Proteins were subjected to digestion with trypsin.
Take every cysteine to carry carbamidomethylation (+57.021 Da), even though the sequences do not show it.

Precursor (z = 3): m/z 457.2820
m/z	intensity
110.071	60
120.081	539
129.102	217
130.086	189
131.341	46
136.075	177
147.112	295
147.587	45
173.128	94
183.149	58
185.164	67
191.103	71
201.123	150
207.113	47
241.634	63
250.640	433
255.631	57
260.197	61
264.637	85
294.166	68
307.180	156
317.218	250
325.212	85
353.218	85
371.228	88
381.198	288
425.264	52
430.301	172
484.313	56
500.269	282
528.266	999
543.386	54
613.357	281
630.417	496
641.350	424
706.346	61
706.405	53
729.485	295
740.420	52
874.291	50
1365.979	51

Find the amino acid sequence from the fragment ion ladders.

The precursor at m/z 457.2820 with charge 3+ has a neutral mass of 1368.824 Da.

y series read C-terminus first; origin at water plus a proton (19.018):
y1 147.112: +128.094 = K
y2 260.197: +113.085 = L/I
y3 317.218: +57.021 = G
y4 430.301: +113.083 = L/I
y5 543.386: +113.085 = L/I
y6 630.417: +87.031 = S
y7 729.485: +99.068 = V
MH+ - last y ion: 640.35 = a stretch of undetermined residues

From a start of one proton (1.007), the b ions read from the N-terminal end:
b2 294.166: +293.159 = a gap consistent with H + R
b3 381.198: +87.032 = S
b4 528.266: +147.068 = F
b5 641.350: +113.084 = L/I
b6 740.420: +99.070 = V

Reading, N- to C-terminus: <293.159>SFLVSLLGLK (unresolved stretches are given as masses). I and L are not distinguished.

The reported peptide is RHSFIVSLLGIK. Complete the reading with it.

RH accounts for the 293.159 gap (calc. 293.160).
The whole peptide comes to 1368.824 Da, against 1368.824 measured.

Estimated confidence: 99%
Annotated peaks: y1 147.112, y2 260.197, y3 317.218, y4 430.301, y5 543.386, y6 630.417, y7 729.485, b2 294.166, b2++ 147.587, b3 381.198, b3++ 191.103, b4 528.266, b4++ 264.637, b5 641.350, b6 740.420, y1-H2O 129.102, y1-NH3 130.086, b4-H2O++ 255.631, a4 500.269, a5 613.357, int SL-CO 173.128, int SL 201.123, int SLLG 371.228, imm(H) 110.071, imm(F) 120.081